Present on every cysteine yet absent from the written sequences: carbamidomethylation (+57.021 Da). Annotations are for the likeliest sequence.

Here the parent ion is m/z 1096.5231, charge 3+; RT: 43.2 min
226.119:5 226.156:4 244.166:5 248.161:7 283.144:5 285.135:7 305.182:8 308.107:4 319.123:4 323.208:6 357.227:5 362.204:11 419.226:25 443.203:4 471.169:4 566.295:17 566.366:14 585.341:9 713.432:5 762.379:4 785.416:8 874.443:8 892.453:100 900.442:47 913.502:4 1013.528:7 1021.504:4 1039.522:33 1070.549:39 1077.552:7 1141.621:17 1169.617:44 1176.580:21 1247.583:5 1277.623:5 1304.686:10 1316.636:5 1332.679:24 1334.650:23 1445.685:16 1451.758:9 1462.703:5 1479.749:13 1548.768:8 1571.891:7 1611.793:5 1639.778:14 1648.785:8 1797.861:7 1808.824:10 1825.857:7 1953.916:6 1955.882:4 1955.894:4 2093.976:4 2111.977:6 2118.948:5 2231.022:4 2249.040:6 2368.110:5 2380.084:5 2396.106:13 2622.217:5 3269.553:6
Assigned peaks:
- y2, 248.16
- y3, 305.18
- b3, 357.23
- y4, 362.20
- y5, 419.23
- int(YCF), 471.17
- y6, 566.30
- b5, 585.34
- b7, 785.42
- b8, 900.44
- b9, 1013.53
- b10, 1070.55
- a11, 1141.62
- b11, 1169.62
- a12, 1304.69
- b12, 1332.68
First choice: ISRVEAEDLGVYYCFQGSHFPYTFGGGTK picked at isotope +2 0.90
Mods: only the fixed ones; Monoisotopic mass: 3284.5237 Da; Share of listed intensity explained: 38%; Cleavages seen: 13 of 28; Precursor neutral mass: 3286.547 Da (M+2 peak); Order not shown by the fragments: I1-R3, V4-E5, A6-E7, Y13-T23, T28-K29

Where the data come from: Enzyme: trypsin. Recorded on Q Exactive.